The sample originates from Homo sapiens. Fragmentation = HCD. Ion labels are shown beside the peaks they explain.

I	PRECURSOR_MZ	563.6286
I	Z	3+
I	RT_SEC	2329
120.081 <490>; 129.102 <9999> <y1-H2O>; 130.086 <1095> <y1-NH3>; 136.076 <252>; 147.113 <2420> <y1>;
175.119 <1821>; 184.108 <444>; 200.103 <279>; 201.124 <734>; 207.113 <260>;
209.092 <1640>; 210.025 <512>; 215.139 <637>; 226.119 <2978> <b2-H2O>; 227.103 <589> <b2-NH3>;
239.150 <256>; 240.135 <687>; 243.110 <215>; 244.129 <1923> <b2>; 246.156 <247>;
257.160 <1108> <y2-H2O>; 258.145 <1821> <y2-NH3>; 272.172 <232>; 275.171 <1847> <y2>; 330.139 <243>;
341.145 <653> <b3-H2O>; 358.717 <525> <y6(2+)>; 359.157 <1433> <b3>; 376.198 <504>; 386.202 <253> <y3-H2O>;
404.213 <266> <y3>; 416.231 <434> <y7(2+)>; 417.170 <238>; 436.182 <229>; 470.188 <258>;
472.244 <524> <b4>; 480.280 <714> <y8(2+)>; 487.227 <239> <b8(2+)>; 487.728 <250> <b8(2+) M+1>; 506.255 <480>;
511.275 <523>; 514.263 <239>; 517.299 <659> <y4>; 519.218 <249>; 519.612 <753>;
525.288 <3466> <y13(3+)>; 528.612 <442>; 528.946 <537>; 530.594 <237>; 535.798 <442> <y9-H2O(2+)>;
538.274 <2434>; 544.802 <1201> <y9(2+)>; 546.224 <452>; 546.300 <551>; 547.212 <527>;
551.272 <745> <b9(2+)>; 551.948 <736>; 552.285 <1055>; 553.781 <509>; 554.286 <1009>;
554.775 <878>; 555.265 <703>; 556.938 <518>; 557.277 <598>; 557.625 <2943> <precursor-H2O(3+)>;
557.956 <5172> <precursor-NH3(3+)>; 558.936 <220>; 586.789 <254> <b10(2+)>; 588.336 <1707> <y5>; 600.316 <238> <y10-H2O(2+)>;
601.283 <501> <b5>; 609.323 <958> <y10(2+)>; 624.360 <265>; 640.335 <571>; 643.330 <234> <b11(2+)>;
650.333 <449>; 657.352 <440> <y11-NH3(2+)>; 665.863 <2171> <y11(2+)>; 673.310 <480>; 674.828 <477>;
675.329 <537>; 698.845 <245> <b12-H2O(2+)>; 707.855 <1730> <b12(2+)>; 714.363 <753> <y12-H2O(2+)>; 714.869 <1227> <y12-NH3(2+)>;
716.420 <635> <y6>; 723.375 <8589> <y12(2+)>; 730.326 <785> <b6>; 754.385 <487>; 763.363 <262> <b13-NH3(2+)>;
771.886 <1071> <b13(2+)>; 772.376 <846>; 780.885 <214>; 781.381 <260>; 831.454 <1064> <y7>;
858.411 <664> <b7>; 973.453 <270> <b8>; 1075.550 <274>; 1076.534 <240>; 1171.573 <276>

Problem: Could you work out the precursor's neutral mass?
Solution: It is 1687.864 Da, since (m/z − 1.00728) × 3 gives that value.

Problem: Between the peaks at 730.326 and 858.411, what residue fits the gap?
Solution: The distance between the peaks is 128.085, which fits the residue mass of lysine (K), 128.095.

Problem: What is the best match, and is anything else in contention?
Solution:
1. DKDLEEKDKALEQK [99%]